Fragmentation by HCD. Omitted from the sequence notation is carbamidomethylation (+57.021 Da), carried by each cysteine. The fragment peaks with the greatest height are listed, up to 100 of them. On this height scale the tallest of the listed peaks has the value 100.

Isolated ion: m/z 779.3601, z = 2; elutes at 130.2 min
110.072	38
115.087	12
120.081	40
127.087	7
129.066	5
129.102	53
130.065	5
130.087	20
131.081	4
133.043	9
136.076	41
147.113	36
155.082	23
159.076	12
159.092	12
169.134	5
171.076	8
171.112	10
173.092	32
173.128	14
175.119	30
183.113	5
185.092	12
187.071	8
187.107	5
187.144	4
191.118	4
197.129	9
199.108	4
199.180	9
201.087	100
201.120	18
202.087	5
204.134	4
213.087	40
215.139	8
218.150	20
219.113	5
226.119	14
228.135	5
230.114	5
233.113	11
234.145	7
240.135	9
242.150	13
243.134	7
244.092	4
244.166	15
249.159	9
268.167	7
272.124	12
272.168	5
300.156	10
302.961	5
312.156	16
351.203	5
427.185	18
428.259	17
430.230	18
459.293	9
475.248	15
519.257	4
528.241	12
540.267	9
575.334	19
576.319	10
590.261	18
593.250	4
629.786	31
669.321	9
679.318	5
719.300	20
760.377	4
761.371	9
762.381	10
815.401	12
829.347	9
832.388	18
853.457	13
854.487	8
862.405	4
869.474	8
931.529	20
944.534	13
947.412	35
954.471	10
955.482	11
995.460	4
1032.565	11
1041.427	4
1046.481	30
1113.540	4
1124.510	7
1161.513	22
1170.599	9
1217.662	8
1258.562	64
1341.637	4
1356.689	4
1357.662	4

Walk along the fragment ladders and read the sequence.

With m/z 779.3601 and charge 2+, the precursor has a neutral mass of 1556.706 Da.

Reading from the C-terminal end, the y series starts at water plus a proton (19.018):
y1 147.113: +128.095 = K
y2 218.150: +71.037 = A
y4 430.230: +212.080 = maybe D + P; order not shown
y5 590.261: +160.031 = C(+57.02)
y6 719.300: +129.039 = E
y7 832.388: +113.088 = L/I
y8 947.412: +115.024 = D
y9 1046.481: +99.069 = V
y10 1161.513: +115.032 = D
y11 1258.562: +97.049 = P
From the last y ion to the intact peptide (MH+): 299.15 = maybe L/I + W; order not shown

b ladder, starting at 1.007 for a proton, read from the N-terminus:
b2 201.087: +200.080 = maybe A + E; order not shown
b3 300.156: +99.069 = V

These singly charged ions give only part of the sequence: [200.080 Da]VPDVDLEC[212.080 Da]AK. Read L as L or I.

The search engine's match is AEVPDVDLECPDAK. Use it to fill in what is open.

200.080 = AE (calculated 200.080)
212.080 = PD (calculated 212.080)
Whole peptide: calculated 1556.703 Da, measured 1556.706.

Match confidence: 0.99
Ion assignments:
201.087	b(2)
1258.562	y(11)
129.102	y(1)-H2O
147.113	y(1)
947.412	y(8)
173.092	a(2)
629.786	y(11)^2
1046.481	y(9)
1161.513	y(10)
719.300	y(6)
218.150	y(2)
130.087	y(1)-NH3
590.261	y(5)
832.388	y(7)
430.230	y(4)
201.120	y(2)-NH3
427.185	int(PDVD)
312.156	int(VPD)
300.156	b(3)
133.043	C(cam) immonium
540.267	int(PDVDL)
679.318	y(12)^2